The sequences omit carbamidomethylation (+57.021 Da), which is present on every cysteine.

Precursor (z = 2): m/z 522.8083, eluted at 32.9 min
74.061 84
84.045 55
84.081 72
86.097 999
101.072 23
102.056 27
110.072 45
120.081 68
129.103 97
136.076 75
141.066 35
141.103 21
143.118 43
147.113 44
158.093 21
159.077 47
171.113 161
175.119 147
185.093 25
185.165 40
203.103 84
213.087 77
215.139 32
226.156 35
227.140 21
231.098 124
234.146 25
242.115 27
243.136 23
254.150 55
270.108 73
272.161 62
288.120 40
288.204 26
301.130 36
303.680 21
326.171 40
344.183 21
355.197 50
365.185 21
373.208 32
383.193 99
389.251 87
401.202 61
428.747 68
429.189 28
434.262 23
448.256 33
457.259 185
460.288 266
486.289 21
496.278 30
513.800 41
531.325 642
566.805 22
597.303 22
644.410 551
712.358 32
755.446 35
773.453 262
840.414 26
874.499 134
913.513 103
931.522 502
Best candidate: IGTELAATIR [99%]
PTMs: none
Theoretical neutral mass: 1043.5975 Da
Explained intensity: 85%
Observed mass: 1043.602 Da
Marked peaks: 74.061 immonium T, 84.045 immonium E-H2O, 86.097 immonium L/I, 102.056 immonium E, 141.066 internal GT-H2O, 143.118 a2, 158.093 y1-NH3, 159.077 internal GT, 171.113 b2, 175.119 y1, 203.103 internal TE-CO, 213.087 internal TE-H2O, 215.139 internal TI, 231.098 internal TE, 243.136 internal EL, 254.150 b3-H2O, 270.108 internal GTE-H2O, 272.161 b3, 288.120 internal GTE, 288.204 y2, 326.171 internal TEL-H2O, 344.183 internal TEL, 373.208 a4, 383.193 b4-H2O, 389.251 y3, 401.202 b4, 428.747 y8-H2O(2+), 457.259 y9-H2O(2+), 460.288 y4, 496.278 b5-H2O, 513.800 parent-H2O(2+), 531.325 y5, 644.410 y6, 755.446 y7-H2O, 773.453 y7, 874.499 y8, 913.513 y9-H2O, 931.522 y9

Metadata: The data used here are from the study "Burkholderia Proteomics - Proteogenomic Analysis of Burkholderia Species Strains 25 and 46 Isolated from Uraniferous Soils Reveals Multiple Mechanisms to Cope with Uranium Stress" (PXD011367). The sample was taken from Burkholderia sp. H5.7(2011). Sample details: strain: SRS-46; genome: SAMN08567954; material: cells; treatment: untreated (no uranium); dose: 0 µM uranium; time: 1 day; medium: 4 M medium with 0.04% yeast extract. Protein cleavage by trypsin. Which instrument? Q Exactive.